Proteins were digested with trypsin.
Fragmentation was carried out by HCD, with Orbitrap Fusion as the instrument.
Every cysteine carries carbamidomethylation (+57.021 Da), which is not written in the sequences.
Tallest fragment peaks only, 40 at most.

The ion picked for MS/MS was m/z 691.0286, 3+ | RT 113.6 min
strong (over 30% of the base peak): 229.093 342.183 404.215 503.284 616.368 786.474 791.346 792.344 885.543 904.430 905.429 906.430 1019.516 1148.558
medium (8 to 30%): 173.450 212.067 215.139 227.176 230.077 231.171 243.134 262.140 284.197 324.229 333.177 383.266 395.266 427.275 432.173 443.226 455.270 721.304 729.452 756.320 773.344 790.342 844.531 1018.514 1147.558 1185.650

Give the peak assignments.
y2 (262.140); y3 (333.177); y4 (404.215); y5 (503.284); y6 (616.368); y7 (729.452); y8 (786.474); y9 (885.543); y12 (1185.650); b2 (229.093); b4 (443.226); b7 (773.344); b2-NH3 (212.067); b7-NH3 (756.320); internal-LT (215.139); internal-II (227.176); internal-ND (230.077); internal-GII (284.197); internal-VGII (383.266); internal-TTND (432.173)

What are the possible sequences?
NNLTTNDINDAVGIIVAADK
Confidence in the match: 99%

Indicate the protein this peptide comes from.
Phosphoenolpyruvate-dependent sugar phosphotransferase system, EIIA 2 (fruA, D5RB98), residues 215 to 234.

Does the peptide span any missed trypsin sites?
Zero missed sites.

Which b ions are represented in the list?
b2, b4 and b7.

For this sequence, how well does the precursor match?
The error is +2.2 ppm, given a calculated m/z of 691.0270.